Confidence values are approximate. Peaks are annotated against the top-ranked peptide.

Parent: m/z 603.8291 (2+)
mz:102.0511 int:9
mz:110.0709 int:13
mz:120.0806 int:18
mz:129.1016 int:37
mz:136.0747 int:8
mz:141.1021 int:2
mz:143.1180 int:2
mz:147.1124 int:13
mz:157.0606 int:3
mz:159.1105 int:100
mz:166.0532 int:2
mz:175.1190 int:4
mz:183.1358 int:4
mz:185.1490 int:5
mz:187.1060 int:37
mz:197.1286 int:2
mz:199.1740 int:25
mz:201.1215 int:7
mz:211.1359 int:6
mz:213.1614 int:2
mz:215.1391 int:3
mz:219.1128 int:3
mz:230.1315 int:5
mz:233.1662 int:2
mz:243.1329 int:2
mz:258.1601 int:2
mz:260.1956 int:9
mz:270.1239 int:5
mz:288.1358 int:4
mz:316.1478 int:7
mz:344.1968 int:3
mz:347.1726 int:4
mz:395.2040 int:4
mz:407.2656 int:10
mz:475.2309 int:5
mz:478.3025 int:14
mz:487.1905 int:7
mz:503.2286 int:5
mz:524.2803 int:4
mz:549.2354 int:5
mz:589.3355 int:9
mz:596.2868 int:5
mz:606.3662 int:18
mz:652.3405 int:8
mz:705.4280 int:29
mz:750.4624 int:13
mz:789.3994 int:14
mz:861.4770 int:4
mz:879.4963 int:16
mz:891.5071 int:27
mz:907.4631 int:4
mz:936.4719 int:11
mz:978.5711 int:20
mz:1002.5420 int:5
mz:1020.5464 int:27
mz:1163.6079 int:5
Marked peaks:
mz,ion
120.0806,immonium F
129.1016,y1-H2O
147.1124,y1
159.1105,a2
187.1060,b2
219.1128,internal AF
260.1956,y2
316.1478,b3
347.1726,internal QAF
407.2656,y3
478.3025,y4
589.3355,y5-NH3
606.3662,y5
705.4280,y6
891.5071,y7
1002.5420,y8-H2O
1020.5464,y8
Peptide candidates:
1. SVEWVQAFLK (0.99)
PTMs: none | Formula: C58H87N13O15 | Theoretical neutral mass: 1205.6445 Da | Bond coverage: 8 of 9 | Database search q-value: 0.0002

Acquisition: The enzyme used for digestion was trypsin.